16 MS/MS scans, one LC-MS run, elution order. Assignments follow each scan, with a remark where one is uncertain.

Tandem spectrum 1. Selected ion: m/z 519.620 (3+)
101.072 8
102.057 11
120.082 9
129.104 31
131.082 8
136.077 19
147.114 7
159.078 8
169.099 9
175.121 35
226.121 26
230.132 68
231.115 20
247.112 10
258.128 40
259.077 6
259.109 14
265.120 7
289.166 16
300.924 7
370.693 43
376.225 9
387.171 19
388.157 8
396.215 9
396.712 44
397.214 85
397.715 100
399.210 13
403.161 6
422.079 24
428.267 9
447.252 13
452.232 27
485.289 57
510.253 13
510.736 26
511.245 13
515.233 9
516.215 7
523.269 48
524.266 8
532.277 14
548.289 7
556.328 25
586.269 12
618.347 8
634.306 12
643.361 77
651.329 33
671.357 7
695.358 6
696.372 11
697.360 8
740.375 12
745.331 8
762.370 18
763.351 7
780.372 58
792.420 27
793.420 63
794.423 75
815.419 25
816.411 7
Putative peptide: M[Oxidation]KPAVAGSGVSAGGPVR (confidence 0.90)
Fragment annotation: y7 643.361; y5 485.289; b8-H2O²⁺ 370.693; b2-H2O 258.128; y1 175.121; y6 556.328; b9 815.419; b9-H2O²⁺ 399.210; y4 428.267; b7 671.357

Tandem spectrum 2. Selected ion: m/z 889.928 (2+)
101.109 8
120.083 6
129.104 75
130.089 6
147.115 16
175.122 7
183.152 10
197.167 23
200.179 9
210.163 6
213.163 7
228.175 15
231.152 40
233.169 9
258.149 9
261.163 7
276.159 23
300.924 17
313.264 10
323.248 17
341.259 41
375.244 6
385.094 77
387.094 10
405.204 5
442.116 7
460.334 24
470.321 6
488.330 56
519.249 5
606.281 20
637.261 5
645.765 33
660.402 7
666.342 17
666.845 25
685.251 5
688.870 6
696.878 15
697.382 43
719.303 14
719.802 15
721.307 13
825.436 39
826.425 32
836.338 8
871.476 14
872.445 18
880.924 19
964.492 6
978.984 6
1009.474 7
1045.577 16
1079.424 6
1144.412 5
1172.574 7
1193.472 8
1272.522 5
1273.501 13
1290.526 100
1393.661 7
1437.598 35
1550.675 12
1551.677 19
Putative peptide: KVIFPNNEDDSNEEK as its M+1 isotope (confidence 0.99)
Fragment annotation: y11 1290.526; y1-H2O 129.104; b4 488.330; b3 341.259; y12 1437.598; y11²⁺ 645.765; a4 460.334; y2 276.159; y5 606.281; y13 13C 1551.677; b3-H2O 323.248; y1 147.115; b2 228.175; y12²⁺ 13C 719.802; y12²⁺ 719.303; y6 721.307; y11-NH3 1273.501; y13 1550.675; a3 313.264; y2-H2O 258.149; IF-CO internal 233.169; a2 200.179; a1 101.109; y7 836.338; y10 1193.472; VI internal 213.163; b10 1172.574; IF internal 261.163; b2-H2O 210.163; imm F 120.083; y9 1079.424; y1-NH3 130.089; b4-H2O 470.321; y3 405.204; y4 519.249; PNNEDD internal 685.251; y11-H2O 1272.522

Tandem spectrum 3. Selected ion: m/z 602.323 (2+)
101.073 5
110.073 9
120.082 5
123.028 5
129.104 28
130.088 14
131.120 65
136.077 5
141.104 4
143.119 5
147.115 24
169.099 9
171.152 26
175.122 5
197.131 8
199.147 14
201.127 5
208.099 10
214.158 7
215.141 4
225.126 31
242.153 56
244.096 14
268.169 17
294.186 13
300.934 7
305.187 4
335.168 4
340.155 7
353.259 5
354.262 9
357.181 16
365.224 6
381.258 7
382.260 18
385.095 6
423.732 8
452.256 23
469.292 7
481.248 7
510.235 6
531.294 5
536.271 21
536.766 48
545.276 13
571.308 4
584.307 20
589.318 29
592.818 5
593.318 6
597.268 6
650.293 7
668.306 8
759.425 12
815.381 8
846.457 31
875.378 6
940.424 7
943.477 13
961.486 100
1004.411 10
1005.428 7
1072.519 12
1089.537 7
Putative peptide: LQDSGLHSAFK as its M+1 isotope (confidence 0.99)
Fragment annotation: y9 961.486; b2 242.153; y10-NH3²⁺ 536.766; b2-NH3 225.126; y8 846.457; y5 589.318; y1-H2O 129.104; y1 147.115; y4 452.256; y10-H2O²⁺ 536.271; b3 357.181; QD internal 244.096; y1-NH3 130.088; y9-H2O 943.477; y2 294.186; y10²⁺ 545.276; y7 759.425; y10-NH3 1072.519; imm H 110.073; y8²⁺ 423.732; b3-NH3 340.155; y10 1089.537; y9²⁺ 481.248; a2 214.158; y3 365.224; precursor-H2O²⁺ 13C 593.318; imm Q 101.073; precursor-H2O²⁺ 592.818; imm F 120.082; y5-H2O 571.308

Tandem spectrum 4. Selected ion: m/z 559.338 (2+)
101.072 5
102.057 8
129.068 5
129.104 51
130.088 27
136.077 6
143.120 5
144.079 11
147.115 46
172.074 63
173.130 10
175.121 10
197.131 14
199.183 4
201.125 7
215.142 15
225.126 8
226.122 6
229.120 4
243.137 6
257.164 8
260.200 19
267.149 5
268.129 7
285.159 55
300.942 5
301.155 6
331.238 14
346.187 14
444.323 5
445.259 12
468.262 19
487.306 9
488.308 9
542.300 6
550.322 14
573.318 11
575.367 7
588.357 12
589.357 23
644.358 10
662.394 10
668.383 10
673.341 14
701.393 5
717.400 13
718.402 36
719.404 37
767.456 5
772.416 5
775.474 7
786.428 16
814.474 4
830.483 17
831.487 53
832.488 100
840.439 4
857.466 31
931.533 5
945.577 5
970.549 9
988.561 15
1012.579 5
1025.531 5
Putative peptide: KGDQLMIAIK as its M+1 isotope (confidence 0.99)
Fragment annotation: y1-H2O 129.104; y1 147.115; b8 857.466; y1-NH3 130.088; y2 260.200; b7 786.428; y9 988.561; y3 331.238; precursor-NH3²⁺ 550.322; b6 673.341; b9 970.549; y5 575.367; b5 542.300; b3 301.155; imm Q 101.072; y4 444.323; y8 931.533; b8-NH3 840.439

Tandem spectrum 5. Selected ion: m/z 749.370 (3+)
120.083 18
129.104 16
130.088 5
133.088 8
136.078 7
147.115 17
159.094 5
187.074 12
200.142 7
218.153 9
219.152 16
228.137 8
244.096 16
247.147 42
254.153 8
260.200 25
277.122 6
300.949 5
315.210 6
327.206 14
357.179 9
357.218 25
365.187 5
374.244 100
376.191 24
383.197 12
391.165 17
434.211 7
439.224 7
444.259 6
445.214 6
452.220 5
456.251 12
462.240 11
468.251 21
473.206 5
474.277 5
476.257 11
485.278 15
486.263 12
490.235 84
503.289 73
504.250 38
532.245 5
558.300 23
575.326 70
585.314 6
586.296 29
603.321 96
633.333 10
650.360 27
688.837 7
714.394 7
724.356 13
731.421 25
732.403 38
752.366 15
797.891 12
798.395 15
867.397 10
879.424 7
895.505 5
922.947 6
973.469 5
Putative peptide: EGITSYFATTM[Oxidation]TQSHENIAK as its M+1 isotope (confidence 0.90)
Fragment annotation: imm F 120.083; y1 147.115; y1-H2O 129.104; y14²⁺ 13C 798.395; y13²⁺ 724.356; y14²⁺ 797.891; b2 187.074; b4-H2O 383.197; y2 218.153; y12²⁺ 688.837; y2-H2O 200.142; imm Y 136.078; y15²⁺ 879.424; y16²⁺ 922.947; y1-NH3 130.088; y17²⁺ 973.469

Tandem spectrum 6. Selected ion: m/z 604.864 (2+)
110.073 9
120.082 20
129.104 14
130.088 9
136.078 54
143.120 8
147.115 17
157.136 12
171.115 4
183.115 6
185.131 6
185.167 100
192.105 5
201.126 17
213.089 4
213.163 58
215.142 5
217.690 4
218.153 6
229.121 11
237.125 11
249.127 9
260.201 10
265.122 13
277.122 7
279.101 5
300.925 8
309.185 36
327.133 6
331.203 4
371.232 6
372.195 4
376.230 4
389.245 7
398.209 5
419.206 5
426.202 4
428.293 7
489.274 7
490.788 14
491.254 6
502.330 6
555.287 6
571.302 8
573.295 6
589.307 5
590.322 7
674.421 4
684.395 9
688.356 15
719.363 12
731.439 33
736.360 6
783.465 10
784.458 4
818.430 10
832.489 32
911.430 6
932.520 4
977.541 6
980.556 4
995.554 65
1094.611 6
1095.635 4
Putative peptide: IVYTGATLEIK as its M+1 isotope (confidence 0.99)
Fragment annotation: a2 185.167; y9 995.554; b2 213.163; imm Y 136.078; y7 731.439; y8 832.489; y1 147.115; y1-H2O 129.104; YT internal 265.122; YT-CO internal 237.125; y2 260.201; y1-NH3 130.088; y9-H2O²⁺ 489.274; y3 389.245; y4 502.330; y9-H2O 977.541; y3-H2O 371.232; TL internal 215.142; y6 674.421; b3 376.230

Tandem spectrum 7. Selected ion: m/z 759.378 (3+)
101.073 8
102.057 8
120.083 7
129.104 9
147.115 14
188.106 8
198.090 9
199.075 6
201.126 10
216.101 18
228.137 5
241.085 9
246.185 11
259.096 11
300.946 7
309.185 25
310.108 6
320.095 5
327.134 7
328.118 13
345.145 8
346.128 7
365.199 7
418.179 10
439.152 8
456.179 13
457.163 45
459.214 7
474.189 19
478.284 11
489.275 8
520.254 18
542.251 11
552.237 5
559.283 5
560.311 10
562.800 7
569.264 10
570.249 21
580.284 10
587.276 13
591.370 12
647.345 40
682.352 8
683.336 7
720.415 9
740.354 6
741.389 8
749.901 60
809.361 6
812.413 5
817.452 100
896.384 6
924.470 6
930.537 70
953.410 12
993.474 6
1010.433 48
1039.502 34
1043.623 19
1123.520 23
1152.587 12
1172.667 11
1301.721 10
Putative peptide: NIHIIEGM[Oxidation]DILGGSNDGSGTMK as its M+1 isotope (confidence 0.99)
Fragment annotation: y11 1010.433; b9 1039.502; y12 1123.520; b9²⁺ 520.254; y1 147.115; b10 1152.587; b5 591.370; y10 953.410; b4 478.284; y6 580.284; b6 720.415; y1-H2O 129.104; imm E 102.057; b3 365.199; b8 924.470; y8 809.361; y9 896.384; GM[Oxidation]D internal 320.095; b2 228.137

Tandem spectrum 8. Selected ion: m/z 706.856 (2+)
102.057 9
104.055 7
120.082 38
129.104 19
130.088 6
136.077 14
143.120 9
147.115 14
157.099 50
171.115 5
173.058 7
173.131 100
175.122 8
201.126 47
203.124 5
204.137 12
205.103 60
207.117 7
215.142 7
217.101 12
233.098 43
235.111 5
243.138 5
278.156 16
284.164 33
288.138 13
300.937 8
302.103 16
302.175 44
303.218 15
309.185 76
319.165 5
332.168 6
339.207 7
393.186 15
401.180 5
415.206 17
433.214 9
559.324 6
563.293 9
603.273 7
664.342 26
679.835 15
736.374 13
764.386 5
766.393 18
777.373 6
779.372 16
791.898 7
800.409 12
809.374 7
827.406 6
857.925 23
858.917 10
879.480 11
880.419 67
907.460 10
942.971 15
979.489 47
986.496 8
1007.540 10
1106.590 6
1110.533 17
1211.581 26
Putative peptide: SITMVTDTGIDMK as its M+1 isotope (confidence 0.99)
Fragment annotation: a2 173.131; y8 880.419; TM-CO internal 205.103; b2 201.126; y9 979.489; b3 302.175; TM internal 233.098; b3-H2O 284.164; y6 664.342; y11 1211.581; y1-H2O 129.104; y10 1110.533; b4-H2O 415.206; y7 779.372; y2 278.156; y3 393.186; y1 147.115; b4 433.214; GI-CO internal 143.120; y5 563.293; imm M 104.055; IT internal 215.142; TMV internal 332.168; y1-NH3 130.088; GI internal 171.115

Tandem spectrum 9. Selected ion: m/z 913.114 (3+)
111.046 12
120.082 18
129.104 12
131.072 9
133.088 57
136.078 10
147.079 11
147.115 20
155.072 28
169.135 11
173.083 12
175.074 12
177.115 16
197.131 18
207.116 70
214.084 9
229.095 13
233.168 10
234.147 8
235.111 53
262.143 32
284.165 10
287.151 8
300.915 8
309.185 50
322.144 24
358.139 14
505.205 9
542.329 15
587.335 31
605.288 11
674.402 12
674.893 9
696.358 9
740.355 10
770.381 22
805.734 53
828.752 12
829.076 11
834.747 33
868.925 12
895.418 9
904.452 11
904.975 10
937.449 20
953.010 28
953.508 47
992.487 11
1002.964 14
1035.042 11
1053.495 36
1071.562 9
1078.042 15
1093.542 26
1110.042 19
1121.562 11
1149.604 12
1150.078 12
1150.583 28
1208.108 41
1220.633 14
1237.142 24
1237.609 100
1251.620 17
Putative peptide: SFSPVITMHTEGNEITFTRPNDDK as its M+1 isotope (confidence 0.90)
Fragment annotation: a2 207.116; b2 235.111; y21³⁺ 805.734; y21²⁺ 1208.108; y18²⁺ 1053.495; y22³⁺ 834.747; y2 262.143; y9 1093.542; b3 322.144; y1 147.115; y16²⁺ 937.449; y19²⁺ 1110.042; imm F 120.082; y22²⁺ 1251.620; y17²⁺ 1002.964; y15²⁺ 868.925; y1-H2O 129.104; y8 992.487; SPV internal 284.165

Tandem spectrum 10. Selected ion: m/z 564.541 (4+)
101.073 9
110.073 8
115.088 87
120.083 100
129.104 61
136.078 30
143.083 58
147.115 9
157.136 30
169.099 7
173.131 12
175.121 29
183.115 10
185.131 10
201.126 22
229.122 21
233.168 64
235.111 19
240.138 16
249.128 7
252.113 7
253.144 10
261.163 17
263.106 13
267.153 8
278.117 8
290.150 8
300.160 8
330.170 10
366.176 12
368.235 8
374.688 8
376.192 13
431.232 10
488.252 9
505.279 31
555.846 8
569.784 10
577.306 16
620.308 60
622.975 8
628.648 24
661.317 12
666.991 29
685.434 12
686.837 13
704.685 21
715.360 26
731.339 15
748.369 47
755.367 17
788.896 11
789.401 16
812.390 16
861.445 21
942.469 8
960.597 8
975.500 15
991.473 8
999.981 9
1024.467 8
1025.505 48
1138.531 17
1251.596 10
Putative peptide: AALDFLNHSFYNLQDSKDR as its M+1 isotope (confidence 0.90)
Fragment annotation: imm F 120.083; a2 115.088; FL-CO internal 233.168; y5 620.308; b2 143.083; y6 748.369; y4 505.279; imm Y 136.078; AL-CO internal 157.136; y16³⁺ 666.991; y1 175.121; y15³⁺ 628.648; LD-CO internal 201.126; y17³⁺ 704.685; LD internal 229.122; SF internal 235.111; y12²⁺ 755.367; FL internal 261.163; y13²⁺ 812.390; y8 975.500; y6-NH3 731.339; y11²⁺ 686.837; DF internal 263.106; LDF internal 376.192; y6-NH3²⁺ 366.176; y4²⁺ 253.144; y9²⁺ 569.784; AL internal 185.131; y7²⁺ 431.232; imm Q 101.073; y16²⁺ 999.981; y8²⁺ 488.252; y6²⁺ 374.688; imm H 110.073; ALD internal 300.160; YN internal 278.117; y16-NH3²⁺ 991.473; y2 290.150; y15²⁺ 942.469; y4³⁺ 169.099; NH internal 252.113

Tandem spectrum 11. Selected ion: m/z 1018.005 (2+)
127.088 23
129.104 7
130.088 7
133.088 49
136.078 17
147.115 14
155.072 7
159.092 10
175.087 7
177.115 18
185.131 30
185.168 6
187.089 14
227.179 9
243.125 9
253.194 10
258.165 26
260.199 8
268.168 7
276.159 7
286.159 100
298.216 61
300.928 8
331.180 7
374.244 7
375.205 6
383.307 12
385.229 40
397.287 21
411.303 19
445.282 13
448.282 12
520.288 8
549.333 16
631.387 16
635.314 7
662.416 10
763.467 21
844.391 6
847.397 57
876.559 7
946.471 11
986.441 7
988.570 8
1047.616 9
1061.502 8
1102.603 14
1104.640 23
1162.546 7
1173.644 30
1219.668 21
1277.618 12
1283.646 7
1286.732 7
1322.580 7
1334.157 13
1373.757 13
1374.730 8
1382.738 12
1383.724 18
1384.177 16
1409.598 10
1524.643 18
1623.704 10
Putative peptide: IALLVDSC[Carbamidomethyl]TDVPDDMIEK as its M+1 isotope (confidence 0.99)
Fragment annotation: b3 298.216; y7 847.397; b2 185.131; ALLV internal 397.287; b4 411.303; y13 1524.643; y1 147.115; a4 383.307; y8 946.471; y14 1623.704; y12 1409.598; y9 1061.502; y4 520.288; y10 1162.546; y5 635.314; y2 276.159; y1-H2O 129.104; y11 1322.580; y1-NH3 130.088

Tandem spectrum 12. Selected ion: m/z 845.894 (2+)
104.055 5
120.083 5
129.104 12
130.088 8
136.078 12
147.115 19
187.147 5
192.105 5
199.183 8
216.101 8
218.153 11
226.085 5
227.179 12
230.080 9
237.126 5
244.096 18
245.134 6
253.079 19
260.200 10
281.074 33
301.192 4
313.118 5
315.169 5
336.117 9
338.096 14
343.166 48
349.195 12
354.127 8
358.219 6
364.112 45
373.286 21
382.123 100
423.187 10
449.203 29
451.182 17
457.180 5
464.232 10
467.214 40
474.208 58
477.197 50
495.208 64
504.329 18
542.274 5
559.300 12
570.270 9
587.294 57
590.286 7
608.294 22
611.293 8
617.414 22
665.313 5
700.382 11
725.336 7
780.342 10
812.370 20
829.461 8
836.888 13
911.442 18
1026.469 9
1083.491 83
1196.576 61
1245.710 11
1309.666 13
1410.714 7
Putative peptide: C[Pyro-carbamidomethyl]HTILGDVSNFDMAK (confidence 0.75)
Fragment annotation: b3 382.123; y10 1083.491; b4 495.208; y11 1196.576; b4-H2O 477.197; b3-H2O 364.112; a4 467.214; b2 281.074; b5 608.294; y7 812.370; y1 147.115; a2 253.079; y8 911.442; y12 1309.666; precursor-H2O²⁺ 836.888; y3 349.195; y1-H2O 129.104; IL internal 227.179; y2 218.153; b7 780.342; y9 1026.469; IL-CO internal 199.183; a3 354.127; y1-NH3 130.088; y5 611.293; y6 725.336; y13 1410.714; b5-H2O 590.286; imm F 120.083; imm M 104.055; b6 665.313

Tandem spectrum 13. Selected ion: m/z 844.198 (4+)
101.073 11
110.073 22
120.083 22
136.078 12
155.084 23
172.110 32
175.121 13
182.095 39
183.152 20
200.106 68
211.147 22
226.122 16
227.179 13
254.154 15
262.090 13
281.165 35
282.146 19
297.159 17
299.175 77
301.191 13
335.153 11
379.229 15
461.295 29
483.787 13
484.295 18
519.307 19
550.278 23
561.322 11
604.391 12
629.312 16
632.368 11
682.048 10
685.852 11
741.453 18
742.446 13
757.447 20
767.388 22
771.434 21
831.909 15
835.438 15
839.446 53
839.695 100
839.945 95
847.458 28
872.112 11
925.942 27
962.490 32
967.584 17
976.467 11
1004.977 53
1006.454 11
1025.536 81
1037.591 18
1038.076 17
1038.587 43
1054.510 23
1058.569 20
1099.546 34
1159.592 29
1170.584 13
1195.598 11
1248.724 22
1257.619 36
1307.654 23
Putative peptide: QAVPLIHPQAPLVGTGMEYISAHDSGAALIC[Carbamidomethyl]R as its M+1 isotope (confidence 0.99)
Fragment annotation: precursor-NH3⁴⁺ 839.695; precursor-NH3⁴⁺ 13C 839.945; y29³⁺ 1025.536; b3 299.175; b2 200.106; y19²⁺ 1004.977; precursor-H2O⁴⁺ 839.446; b10-NH3 1038.587; b2-H2O 182.095; y12 1257.619; y4²⁺ 281.165; y10 1099.546; y9 962.490; a2 172.110; y22²⁺ 1159.592; PLIH internal 461.295; y8 847.458; y17²⁺ 925.942; y20²⁺ 1054.510; y25²⁺ 1307.654; y10²⁺ 550.278; b12-NH3 1248.724; y14²⁺ 767.388; imm H 110.073; PL internal 211.147; PL-CO internal 183.152; b10-H2O²⁺ 519.307; b3-NH3 282.146; b7-H2O 741.453; PQA internal 297.159; PQ internal 226.122; y12²⁺ 629.312; y15²⁺ 831.909; y11 1170.584; LI internal 227.179; b9-H2O²⁺ 483.787; y1 175.121; imm Y 136.078; b6-H2O 604.391; y25³⁺ 872.112; y5 632.368; y18²⁺ 976.467; y4 561.322; y2 335.153; y13²⁺ 685.852; a1 101.073

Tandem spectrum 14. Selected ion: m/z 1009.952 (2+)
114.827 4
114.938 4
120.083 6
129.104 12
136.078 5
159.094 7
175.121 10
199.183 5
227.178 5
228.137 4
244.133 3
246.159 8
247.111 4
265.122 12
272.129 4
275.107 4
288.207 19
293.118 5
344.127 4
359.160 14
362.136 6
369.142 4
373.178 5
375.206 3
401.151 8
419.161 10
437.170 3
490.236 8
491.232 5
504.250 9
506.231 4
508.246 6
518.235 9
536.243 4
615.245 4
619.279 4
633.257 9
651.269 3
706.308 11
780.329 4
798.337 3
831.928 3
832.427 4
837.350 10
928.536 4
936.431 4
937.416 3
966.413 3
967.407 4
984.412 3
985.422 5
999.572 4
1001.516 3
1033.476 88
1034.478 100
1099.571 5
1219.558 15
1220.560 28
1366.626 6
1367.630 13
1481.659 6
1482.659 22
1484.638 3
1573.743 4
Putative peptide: EYSGVDFWPVMSDEEAR as its M+2 isotope (confidence 0.99)
Fragment annotation: y9 13C 1034.478; y9 1033.476; y10 13C 1220.560; y12 13C 1482.659; y10 1219.558; SGVD internal 359.160; y11 13C 1367.630; a2 265.122; y6 706.308; y7 837.350; y1 175.121; b4-H2O 419.161; b6-H2O 633.257; y4 504.250; b5-H2O 518.235; y2 246.159; imm W 159.094; y12 1481.659; a5 508.246; y11 1366.626; imm F 120.083; b3-H2O 362.136; b2 293.118; b8 13C 985.422; imm Y 136.078; b2-H2O 275.107; GVD internal 272.129; b8-H2O 13C 967.407; b7-H2O 780.329; b5 536.243; y8 936.431; y5 619.279; SGV internal 244.133; b8 984.412; b7 798.337; b4 437.170; b8-H2O 966.413; y3 375.206; b6 651.269

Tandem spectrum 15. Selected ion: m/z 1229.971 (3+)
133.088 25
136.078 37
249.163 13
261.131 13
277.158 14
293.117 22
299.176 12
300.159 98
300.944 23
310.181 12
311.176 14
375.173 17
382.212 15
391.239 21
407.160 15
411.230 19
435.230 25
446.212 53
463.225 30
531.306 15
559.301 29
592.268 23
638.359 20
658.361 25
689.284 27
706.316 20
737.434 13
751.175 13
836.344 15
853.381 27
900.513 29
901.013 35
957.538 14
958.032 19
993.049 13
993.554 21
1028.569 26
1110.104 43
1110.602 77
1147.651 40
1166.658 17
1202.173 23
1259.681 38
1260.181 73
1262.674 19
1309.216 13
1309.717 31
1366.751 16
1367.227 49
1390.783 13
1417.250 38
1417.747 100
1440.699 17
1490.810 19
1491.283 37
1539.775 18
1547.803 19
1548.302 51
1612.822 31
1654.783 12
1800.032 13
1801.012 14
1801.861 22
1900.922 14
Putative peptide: ADLYENFTDVDAIYAANPNVVKDPAEIVNLTYK as its M+2 isotope (confidence 0.98)
Fragment annotation: y26²⁺ 13C 1417.747; b3 300.159; y20²⁺ 13C 1110.602; y23²⁺ 13C 1260.181; y28²⁺ 13C 1548.302; y20²⁺ 1110.104; y10 1147.651; y23²⁺ 1259.681; y26²⁺ 1417.250; imm Y 136.078; y16²⁺ 13C 901.013; y24²⁺ 13C 1309.717; b4 463.225; y16²⁺ 900.513; b7 853.381; b6-NH3 689.284; y19²⁺ 1028.569; a4 435.230; y22²⁺ 1202.173; b5 592.268; y18²⁺ 13C 993.554; b6 706.316; y5 638.359; y3 411.230; y11 1262.674; y17²⁺ 13C 958.032; y28²⁺ 1547.803; y27²⁺ 1490.810; y21²⁺ 1166.658; b7-NH3 836.344; YEN internal 407.160; y5-NH3²⁺ 311.176; y17²⁺ 957.538; y16 1800.032; y18²⁺ 993.049; y24²⁺ 1309.216; y6 737.434; y12 1390.783; y2 310.181

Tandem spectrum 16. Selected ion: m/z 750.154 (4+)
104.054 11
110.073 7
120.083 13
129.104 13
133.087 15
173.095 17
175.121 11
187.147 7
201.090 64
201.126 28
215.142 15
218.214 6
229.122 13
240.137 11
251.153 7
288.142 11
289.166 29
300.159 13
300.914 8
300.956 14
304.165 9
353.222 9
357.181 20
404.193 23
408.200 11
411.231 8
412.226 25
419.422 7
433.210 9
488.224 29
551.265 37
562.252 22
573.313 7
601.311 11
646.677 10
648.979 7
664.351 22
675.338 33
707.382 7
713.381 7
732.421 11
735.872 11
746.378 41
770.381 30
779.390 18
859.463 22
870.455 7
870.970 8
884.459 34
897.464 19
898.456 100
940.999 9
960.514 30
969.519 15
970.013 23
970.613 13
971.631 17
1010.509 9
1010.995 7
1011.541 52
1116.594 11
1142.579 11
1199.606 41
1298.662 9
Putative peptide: HLEFFNTHPYIASPILGVTLALEEER as its M+1 isotope (confidence 0.99)
Fragment annotation: y6 746.378; b15²⁺ 884.459; y5 675.338; b13-H2O²⁺ 770.381; y8 960.514; b17²⁺ 13C 970.013; y4 562.252; y7 859.463; b13²⁺ 779.390; b17²⁺ 969.519; imm F 120.083; y1 175.121; y10 1116.594; b12²⁺ 735.872; b17³⁺ 646.677; b16²⁺ 940.999; y3 433.210; y2 304.165; b19³⁺ 713.381; b2 251.153; imm H 110.073

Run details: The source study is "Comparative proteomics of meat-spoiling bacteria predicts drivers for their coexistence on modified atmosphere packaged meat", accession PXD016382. Sample details: material: bacterial cells; medium: meat simulation medium; time: exponential growth phase. Protease: trypsin. Setup: Q Exactive HF-X, HCD.